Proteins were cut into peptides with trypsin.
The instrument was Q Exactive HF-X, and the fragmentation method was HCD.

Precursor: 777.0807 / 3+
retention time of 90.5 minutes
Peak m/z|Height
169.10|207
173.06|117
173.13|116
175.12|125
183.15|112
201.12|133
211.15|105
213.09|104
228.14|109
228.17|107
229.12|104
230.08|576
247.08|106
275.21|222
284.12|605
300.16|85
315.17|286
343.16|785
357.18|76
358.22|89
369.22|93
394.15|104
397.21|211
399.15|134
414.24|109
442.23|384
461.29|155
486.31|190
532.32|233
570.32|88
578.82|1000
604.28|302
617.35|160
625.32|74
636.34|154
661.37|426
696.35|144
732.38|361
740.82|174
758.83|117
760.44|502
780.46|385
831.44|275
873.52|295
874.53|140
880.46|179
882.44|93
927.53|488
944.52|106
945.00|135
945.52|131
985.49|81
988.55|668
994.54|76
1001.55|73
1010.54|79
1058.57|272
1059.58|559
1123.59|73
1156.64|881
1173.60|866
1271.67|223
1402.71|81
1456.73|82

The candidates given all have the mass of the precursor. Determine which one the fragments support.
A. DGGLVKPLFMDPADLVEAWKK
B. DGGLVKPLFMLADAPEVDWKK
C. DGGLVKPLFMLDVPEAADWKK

Pick A, DGGLVKPLFMDPADLVEAWKK. b and y ions matched: 23 for A, 15 for B and 15 for C.

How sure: 0.99
What each peak is: y2 at 275.21, y3 at 461.29, y4 at 532.32, y5 at 661.37, y6 at 760.44, y7 at 873.52, y8 at 988.55, y9 at 1059.58, y10 at 1156.64, y10 2+ at 578.82, y11 at 1271.67, y11 2+ at 636.34, y12 at 1402.71, y15 2+ at 880.46, b2 at 173.06, b3 at 230.08, b4 at 343.16, b5 at 442.23, b6 at 570.32, b8 at 780.46, b9 at 927.53, b10 at 1058.57, b11 at 1173.60, a4 at 315.17, a5 at 414.24, PA internal at 169.10, PL-CO internal at 183.15, DL-CO internal at 201.12, PL internal at 211.15, DP internal at 213.09, GGL internal at 228.14, VK internal at 228.17, DL internal at 229.12, MD internal at 247.08, DPA internal at 284.12, ADL internal at 300.16, PLF internal at 358.22, FMD internal at 394.15, PADL internal at 397.21, DPAD internal at 399.15, KPLF internal at 486.31, PLFMD internal at 604.28, PADLVE internal at 625.32